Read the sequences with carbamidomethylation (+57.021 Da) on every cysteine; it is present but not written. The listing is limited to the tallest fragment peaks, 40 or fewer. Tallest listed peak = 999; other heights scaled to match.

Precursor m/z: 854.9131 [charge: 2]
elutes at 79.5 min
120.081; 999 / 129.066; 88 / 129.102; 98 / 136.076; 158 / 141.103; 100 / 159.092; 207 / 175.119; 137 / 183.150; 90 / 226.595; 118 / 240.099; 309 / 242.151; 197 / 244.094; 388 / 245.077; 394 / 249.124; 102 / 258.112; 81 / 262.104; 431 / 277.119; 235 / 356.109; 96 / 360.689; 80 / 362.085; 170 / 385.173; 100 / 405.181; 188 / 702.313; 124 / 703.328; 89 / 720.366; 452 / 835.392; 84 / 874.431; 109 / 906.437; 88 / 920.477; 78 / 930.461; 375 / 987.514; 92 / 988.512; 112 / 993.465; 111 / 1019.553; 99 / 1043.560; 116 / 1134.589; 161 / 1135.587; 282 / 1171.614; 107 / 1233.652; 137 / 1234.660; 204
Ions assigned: 120.08 is imm. F; 242.15 is LQ internal; 244.09 is y2-H2O; 245.08 is y2-NH3; 249.12 is FE-CO internal; 262.10 is y2; 277.12 is FE internal; 385.17 is PTAD internal; 702.31 is b7-H2O; 874.43 is y7-H2O; 930.46 is b9; 1043.56 is b10; 1171.61 is b11
Proposed sequence: TPTADFSPILQFEQD
Probability: 70%
Alternative assignments: none found
Precursor neutral mass: 1707.812 Da

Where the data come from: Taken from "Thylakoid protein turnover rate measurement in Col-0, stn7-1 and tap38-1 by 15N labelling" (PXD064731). Source organism: Arabidopsis thaliana. The sample: strain: Col-0; genotype: wild type; treatment: 15N metabolic labelling. Proteins were subjected to digestion with trypsin. Instrument: Orbitrap Exploris 240, HCD.